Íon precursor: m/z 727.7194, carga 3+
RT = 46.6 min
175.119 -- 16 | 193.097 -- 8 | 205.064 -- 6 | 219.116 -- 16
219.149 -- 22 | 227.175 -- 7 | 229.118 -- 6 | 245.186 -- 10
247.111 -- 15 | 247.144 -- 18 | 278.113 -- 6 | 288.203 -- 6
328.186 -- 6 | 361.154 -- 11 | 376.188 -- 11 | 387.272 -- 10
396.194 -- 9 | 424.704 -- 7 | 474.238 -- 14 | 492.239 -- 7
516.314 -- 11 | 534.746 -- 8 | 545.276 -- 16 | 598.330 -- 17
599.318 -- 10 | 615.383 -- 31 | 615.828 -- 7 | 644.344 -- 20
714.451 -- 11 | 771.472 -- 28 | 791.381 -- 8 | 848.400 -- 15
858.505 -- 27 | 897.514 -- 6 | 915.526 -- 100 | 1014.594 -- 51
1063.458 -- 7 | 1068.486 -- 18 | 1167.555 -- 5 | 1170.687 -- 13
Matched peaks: 175.12: y1 +R | 288.20: y2 +I | 387.27: y3 +V | 516.31: y4 +E | 615.38: y5 +V | 714.45: y6 +V | 771.47: y7 +G | 858.51: y8 +S | 915.53: y9 +G | 1014.59: y10 +V | 1170.69: y12 +GV | 247.11: b2 +M(+15.99)V | 361.15: b3 +N | 474.24: b4 +I | 545.28: b5 +A | 644.34: b6 +V | 791.38: b7 +M(+15.99) | 848.40: b8 +G | 1068.49: b10 +YG | 1167.56: b11 +V | 897.51: y9-H2O | 219.12: a2 | 205.06: int. M(+15.99)G | 229.12: int. VE | 278.11: int. GYG | 328.19: int. VVE
Assignment: M(+15.99)VNIAVM(+15.99)GYGVVGSGVVEVIR
Confidence in the match: 99%
Modified residues: oxidation on M1 and oxidation on M7; Formula: C95H161N25O29S2; Monoisotopic mass: 2180.1333 Da; Error: +1.4 ppm; Intensity explained: 76%; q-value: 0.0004; From protein: Homoserine dehydrogenase (Cthe_1376, A3DF79); Position in protein: 1-21; Protein's organism: Acetivibrio thermocellus; Order taken from the database: M1-V2

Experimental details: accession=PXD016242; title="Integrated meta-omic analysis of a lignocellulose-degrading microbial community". Conditions of this sample: organism: SEM1b microbial consortium (Ruminiclostridium thermocellum, Coprothermobacter proteolyticus, Methanothermobacter thermautotrophicus and others); material: cells from culture; medium: spruce cellulose medium; time: 38 h. Digestion was done with trypsin. Instrument and fragmentation method: Q Exactive, HCD.